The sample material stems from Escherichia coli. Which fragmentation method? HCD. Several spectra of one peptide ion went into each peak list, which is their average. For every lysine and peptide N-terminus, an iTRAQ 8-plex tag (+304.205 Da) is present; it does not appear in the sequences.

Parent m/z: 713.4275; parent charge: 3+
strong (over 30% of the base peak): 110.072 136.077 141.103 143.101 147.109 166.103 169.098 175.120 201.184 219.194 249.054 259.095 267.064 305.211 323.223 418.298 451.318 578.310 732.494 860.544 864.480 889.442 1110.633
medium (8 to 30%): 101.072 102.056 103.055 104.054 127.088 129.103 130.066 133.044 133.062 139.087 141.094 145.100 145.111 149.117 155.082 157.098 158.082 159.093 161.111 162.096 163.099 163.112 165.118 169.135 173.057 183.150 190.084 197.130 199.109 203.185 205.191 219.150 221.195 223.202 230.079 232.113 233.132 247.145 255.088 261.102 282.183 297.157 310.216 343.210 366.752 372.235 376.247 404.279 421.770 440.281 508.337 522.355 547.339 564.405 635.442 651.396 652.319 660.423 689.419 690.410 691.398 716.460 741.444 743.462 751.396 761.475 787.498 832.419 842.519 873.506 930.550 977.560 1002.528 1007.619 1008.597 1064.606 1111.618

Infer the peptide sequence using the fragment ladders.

The precursor ion (m/z 713.4275, charge 3+) has a neutral mass of 2137.261 Da.

y series, reading in from the C-terminus, initial value water plus a proton (19.018):
y1 451.318: +432.300 = K(+304.21)
y2 564.405: +113.087 = L/I
y3 635.442: +71.037 = A
y4 732.494: +97.052 = P
Last y ion to MH+: 1405.77 = an unresolved gap

b series from the N-terminal end, starting value H+ (1.007):
b1 418.298: +417.291 = L/I with the terminal +304.21
b2 547.339: +129.041 = E
b3 660.423: +113.084 = L/I
b4 761.475: +101.052 = T
b5 860.544: +99.069 = V
b6 1007.619: +147.075 = F

Joining the ladders at b 1007.619 and y 732.494: 399.16 = an unresolved gap

Result: LELTVF[gap 399.16]PALK, incomplete where a mass is shown. Leu and Ile weigh the same, so both are written L.

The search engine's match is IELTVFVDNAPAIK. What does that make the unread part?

Gap 399.16 -> VDNA (399.175)
Peptide mass: 2137.261 Da (calculated).

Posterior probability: 99%
Identified fragments:
- 451.318: y1 +K
- 564.405: y2 +I
- 635.442: y3 +A
- 732.494: y4 +P
- 366.752: y4 2+
- 689.419: y10 2+
- 418.298: b1 +I
- 547.339: b2 +E
- 660.423: b3 +L
- 761.475: b4 +T
- 860.544: b5 +V
- 1007.619: b6 +F
- 743.462: b4-H2O
- 102.056: imm E
- 305.211: intact tag